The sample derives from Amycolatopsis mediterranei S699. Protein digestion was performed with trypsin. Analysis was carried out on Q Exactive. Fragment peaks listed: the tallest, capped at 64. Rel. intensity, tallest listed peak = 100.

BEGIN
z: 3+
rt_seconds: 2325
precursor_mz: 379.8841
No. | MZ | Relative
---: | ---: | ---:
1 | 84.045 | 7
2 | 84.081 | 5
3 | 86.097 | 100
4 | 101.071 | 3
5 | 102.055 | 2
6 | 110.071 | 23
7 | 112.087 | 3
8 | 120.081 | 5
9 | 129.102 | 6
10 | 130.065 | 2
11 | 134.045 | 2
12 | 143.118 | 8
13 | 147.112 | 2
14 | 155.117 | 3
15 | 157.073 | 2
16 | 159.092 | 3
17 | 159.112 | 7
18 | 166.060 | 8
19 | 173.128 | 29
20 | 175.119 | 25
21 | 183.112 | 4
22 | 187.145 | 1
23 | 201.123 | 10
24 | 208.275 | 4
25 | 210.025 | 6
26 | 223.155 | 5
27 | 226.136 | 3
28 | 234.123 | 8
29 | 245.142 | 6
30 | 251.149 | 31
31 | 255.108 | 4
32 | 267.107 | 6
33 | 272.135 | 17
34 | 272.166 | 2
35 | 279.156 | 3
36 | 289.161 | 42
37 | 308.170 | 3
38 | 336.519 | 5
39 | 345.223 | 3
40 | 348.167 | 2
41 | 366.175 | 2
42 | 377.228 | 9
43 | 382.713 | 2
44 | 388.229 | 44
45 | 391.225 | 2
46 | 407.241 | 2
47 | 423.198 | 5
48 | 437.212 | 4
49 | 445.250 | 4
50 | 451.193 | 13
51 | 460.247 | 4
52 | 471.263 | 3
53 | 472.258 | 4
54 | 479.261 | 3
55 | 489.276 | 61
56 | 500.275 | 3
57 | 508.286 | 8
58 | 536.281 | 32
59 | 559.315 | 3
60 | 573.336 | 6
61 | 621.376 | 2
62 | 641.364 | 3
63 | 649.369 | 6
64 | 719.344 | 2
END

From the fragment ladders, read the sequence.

At charge 3+, a precursor m/z of 379.8841 gives a neutral mass of 1136.630 Da.

Take water plus a proton (19.018) as the start and read the y series from the C-terminus:
y1 175.119: +156.101 = R
y2 289.161: +114.042 = N
y3 388.229: +99.068 = V
y4 489.276: +101.047 = T
End of the y ladder to MH+: 648.36 = a gap, not read here

Starting from a proton (1.007), the b series reads from the N-terminus:
b2 251.149: +250.142 = perhaps H + L/I (order unknown)
b4 479.261: +228.112 = perhaps D + L/I, or E + V, or M + P (order unknown)
b5 536.281: +57.020 = G
b6 649.369: +113.088 = L/I

What the steps support is <250.142><228.112>GLTVNR; they leave the rest open. Read L as L or I.

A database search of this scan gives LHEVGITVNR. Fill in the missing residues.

LH weighs 250.143, for the gap of 250.142.
EV weighs 228.111, for the gap of 228.112.
The peptide's calculated mass is 1136.630 Da.

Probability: 0.99
Assigned peaks:
  175.119 y1
  289.161 y2
  388.229 y3
  489.276 y4
  245.142 y4^2
  251.149 b2
  479.261 b4
  536.281 b5
  649.369 b6
  272.135 y2-17
  471.263 y4-18
  223.155 a2
  508.286 a5
  173.128 internal TV-28
  183.112 internal TV-18
  201.123 internal TV
  267.107 internal HE
  348.167 internal HEV-18
  366.175 internal HEV
  423.198 internal HEVG
  84.045 E-18 immonium
  86.097 L/I immonium
  102.055 E immonium
  110.071 H immonium
  112.087 R-17 immonium